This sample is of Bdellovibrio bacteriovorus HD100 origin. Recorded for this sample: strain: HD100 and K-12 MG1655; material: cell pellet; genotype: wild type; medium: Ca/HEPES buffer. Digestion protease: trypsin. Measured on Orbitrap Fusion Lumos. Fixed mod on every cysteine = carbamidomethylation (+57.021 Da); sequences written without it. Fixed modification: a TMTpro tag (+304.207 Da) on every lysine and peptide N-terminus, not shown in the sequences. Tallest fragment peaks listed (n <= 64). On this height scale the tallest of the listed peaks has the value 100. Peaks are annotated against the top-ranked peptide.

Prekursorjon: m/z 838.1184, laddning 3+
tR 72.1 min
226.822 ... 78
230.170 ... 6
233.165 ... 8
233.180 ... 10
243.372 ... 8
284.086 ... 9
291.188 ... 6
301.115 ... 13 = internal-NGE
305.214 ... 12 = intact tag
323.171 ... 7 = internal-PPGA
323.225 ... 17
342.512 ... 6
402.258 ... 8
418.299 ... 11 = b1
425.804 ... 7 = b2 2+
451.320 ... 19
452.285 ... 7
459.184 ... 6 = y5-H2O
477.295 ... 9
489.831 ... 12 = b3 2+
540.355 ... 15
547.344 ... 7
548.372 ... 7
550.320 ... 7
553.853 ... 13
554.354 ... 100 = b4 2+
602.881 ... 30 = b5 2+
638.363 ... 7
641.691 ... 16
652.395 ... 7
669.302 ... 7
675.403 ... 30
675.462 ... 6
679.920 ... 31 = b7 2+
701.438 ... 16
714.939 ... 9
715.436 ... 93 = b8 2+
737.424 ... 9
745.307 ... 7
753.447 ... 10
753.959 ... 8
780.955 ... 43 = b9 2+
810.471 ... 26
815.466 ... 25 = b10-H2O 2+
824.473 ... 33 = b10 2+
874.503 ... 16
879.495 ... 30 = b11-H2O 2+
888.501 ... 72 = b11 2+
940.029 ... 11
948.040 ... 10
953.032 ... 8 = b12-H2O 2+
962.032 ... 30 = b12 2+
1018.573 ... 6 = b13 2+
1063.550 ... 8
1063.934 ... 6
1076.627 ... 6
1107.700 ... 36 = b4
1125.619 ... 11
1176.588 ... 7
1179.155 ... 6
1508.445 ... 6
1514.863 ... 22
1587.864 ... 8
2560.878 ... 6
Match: LKQEPPGAMSQFINGESA
Confidence: 0.99
Modified residues: only the fixed ones | Chemical formula: C98[13C]14H180N24[15N]4O34S | Calculated mass: 2511.3289 Da | Precursor error: +1.8 ppm | Explained intensity: 54% | Species: Bdellovibrio bacteriovorus | Neutral mass: 2511.333 Da